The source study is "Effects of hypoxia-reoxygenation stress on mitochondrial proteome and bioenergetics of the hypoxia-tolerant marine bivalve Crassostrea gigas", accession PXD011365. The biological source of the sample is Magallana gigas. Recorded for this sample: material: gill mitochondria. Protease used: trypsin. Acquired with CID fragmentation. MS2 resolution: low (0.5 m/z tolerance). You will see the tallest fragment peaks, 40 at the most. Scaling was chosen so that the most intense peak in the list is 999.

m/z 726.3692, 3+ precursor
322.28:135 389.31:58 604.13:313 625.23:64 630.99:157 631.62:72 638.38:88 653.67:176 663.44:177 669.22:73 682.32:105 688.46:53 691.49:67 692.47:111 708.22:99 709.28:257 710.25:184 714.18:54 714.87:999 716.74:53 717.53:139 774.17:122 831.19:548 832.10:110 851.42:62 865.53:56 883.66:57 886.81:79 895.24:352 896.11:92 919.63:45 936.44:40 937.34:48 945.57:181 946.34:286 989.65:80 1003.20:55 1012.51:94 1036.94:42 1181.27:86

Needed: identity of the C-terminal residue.
Lysine, written K.

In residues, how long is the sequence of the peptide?
21 amino acid residues.

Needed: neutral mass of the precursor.
Subtract 1.00728 from the m/z and multiply the result by 3: 2176.086 Da.

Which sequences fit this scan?
DGDTQNQIVGGLKNVSMVSSK
How sure: confident

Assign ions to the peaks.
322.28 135 unassigned
389.31 58 b4
604.13 313 y12^2
625.23 64 unassigned
630.99 157 y18^3 or b6
631.62 72 unassigned
638.38 88 y6
653.67 176 y13^2
663.44 177 unassigned
669.22 73 y19^3
682.32 105 unassigned
688.46 53 unassigned
691.49 67 unassigned
692.47 111 unassigned
708.22 99 unassigned
709.28 257 unassigned
710.25 184 unassigned
714.18 54 unassigned
714.87 999 unassigned
716.74 53 unassigned
717.53 139 unassigned
774.17 122 y15^2
831.19 548 y16^2
832.10 110 unassigned
851.42 62 y8
865.53 56 unassigned
883.66 57 unassigned
886.81 79 unassigned
895.24 352 y17^2
896.11 92 unassigned
919.63 45 unassigned
936.44 40 y18-H2O^2
937.34 48 unassigned
945.57 181 y18^2
946.34 286 unassigned
989.65 80 unassigned
1003.20 55 y19^2
1012.51 94 unassigned
1036.94 42 unassigned
1181.27 86 unassigned